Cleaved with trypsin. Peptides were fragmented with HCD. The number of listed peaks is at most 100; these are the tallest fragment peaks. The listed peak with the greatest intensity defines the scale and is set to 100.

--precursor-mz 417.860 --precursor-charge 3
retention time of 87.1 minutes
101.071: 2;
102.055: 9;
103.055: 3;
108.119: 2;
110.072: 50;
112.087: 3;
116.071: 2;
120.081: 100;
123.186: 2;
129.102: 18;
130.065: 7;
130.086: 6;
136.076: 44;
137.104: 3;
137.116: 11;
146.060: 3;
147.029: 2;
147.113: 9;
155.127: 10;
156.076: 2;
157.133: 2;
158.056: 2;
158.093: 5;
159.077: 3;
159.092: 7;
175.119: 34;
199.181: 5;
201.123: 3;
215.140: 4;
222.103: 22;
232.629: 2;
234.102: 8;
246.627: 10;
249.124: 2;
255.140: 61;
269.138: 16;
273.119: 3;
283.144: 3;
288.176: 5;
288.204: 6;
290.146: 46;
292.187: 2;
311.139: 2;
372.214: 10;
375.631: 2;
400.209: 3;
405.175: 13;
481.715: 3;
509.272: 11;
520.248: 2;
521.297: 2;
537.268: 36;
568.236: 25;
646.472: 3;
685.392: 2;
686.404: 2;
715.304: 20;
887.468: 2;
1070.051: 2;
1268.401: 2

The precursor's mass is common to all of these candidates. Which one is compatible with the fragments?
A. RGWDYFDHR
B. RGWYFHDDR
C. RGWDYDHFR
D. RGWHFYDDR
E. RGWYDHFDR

Candidate D. Looking at matched b and y ions, we get 2 for A, 5 for B, 2 for C, 9 for D and 4 for E.

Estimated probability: 99%
Marked peaks: imm(H) at 110.072; imm(R-NH3) at 112.087; imm(F) at 120.081; imm(Y) at 136.076; y1-NH3 at 158.093; imm(W) at 159.092; y1 at 175.119; b4 2+ at 269.138; y2-NH3 at 273.119; int(FY-CO) at 283.144; y2 at 290.146; int(FY) at 311.139; a3 at 372.214; b3 at 400.209; y3 at 405.175; b7 2+ at 481.715; a4 at 509.272; b4 at 537.268; y4 at 568.236; y5 at 715.304